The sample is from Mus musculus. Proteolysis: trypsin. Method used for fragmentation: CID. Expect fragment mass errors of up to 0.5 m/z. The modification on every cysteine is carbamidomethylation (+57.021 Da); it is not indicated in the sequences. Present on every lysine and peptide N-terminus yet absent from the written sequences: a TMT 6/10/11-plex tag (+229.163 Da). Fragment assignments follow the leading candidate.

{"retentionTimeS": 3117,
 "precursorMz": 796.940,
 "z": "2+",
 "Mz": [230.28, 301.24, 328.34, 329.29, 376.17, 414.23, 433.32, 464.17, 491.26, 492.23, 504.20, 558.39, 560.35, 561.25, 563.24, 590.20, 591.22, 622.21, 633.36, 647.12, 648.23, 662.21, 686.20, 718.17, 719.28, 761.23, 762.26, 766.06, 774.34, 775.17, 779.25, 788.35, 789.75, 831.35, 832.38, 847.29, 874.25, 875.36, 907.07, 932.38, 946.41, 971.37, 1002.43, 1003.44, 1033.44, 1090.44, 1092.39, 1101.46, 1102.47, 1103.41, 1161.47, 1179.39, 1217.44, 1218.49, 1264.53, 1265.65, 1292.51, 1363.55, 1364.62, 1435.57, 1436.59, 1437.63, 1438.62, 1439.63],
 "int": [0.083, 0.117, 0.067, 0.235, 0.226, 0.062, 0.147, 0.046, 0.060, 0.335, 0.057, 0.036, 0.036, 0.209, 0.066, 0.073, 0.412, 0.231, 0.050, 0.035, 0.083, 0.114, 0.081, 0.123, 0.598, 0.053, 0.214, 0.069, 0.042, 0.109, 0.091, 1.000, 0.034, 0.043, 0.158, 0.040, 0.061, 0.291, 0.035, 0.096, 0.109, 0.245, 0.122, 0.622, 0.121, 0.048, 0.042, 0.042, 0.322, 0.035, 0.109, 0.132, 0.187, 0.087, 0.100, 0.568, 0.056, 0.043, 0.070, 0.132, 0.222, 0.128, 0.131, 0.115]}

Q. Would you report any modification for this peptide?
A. No, none.

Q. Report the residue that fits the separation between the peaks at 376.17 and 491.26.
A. The gap comes to 115.09. The residue that fits is aspartate (D), residue mass 115.03.

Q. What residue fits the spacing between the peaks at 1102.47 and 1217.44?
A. The gap comes to 114.97. The residue that fits is aspartate (D), residue mass 115.03.

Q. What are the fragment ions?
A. 301.24 = b1, 376.17 = y1, 414.23 = b2, 491.26 = y2, 558.39 = b4, 590.20 = y9^2+, 622.21 = y3, 686.20 = b5, 719.28 = y4-H2O, 971.37 = b8, 1092.39 = y8, 1102.47 = b9, 1103.41 = b9 isotope, 1161.47 = y9-H2O, 1179.39 = y9, 1217.44 = b10, 1218.49 = b10 isotope, 1292.51 = y10

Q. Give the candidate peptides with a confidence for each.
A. AISGQLGDMDK [near certain, 99%]

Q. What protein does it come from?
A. Protein piccolo (Pclo, Q9QYX7), residues 1052 to 1062.